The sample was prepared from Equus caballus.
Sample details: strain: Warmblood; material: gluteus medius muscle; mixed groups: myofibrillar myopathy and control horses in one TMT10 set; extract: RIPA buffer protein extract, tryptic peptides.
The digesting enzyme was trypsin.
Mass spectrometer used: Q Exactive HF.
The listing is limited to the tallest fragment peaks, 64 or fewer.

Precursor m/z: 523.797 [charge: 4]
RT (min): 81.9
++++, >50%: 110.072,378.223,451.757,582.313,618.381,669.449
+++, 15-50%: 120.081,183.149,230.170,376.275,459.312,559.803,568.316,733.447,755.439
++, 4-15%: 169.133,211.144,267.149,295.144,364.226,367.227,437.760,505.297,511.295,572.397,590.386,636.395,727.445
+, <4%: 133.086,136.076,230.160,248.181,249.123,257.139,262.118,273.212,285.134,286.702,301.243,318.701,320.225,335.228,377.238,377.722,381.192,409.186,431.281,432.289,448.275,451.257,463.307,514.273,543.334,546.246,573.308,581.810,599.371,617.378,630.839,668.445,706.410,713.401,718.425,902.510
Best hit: [+229.1629]-FAGLHFFNPVPLM[+15.9949]K[+229.1629] (0.99)
Mods: a TMT 6/10/11-plex tag on the N-terminus, oxidation on M13 and a TMT 6/10/11-plex tag on K14
Chemical formula: C96[13C]8H156N20[15N]2O21S
Backbone bonds with an ion: 11 of 13
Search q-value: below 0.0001
Order taken from the database: F7-N8, L12-M13
Assigned peaks:
  110.072 imm H
  120.081 imm F
  183.149 int(PL-CO)
  211.144 int(PL)
  230.170 intact tag
  257.139 int(HF-CO)
  262.118 int(FN)
  267.149 int(FF-CO)
  285.134 int(HF)
  286.702 y3-CH4SO^2
  295.144 int(FF)
  318.701 y3^2
  335.228 y4-CH4SO^2
  367.227 y4^2
  376.275 y1
  377.238 b1
  378.223 b5^2
  409.186 int(FFN)
  448.275 b2
  451.757 b6^2
  459.312 y2-CH4SO
  505.297 b3
  546.246 int(HFFN)
  572.397 y3-CH4SO
  573.308 b8-H2O^2
  582.313 b8^2
  590.386 a4
  618.381 b4
  630.839 b9^2
  636.395 y3
  669.449 y4-CH4SO
  727.445 a5
  733.447 y4
  755.439 b5
  902.510 b6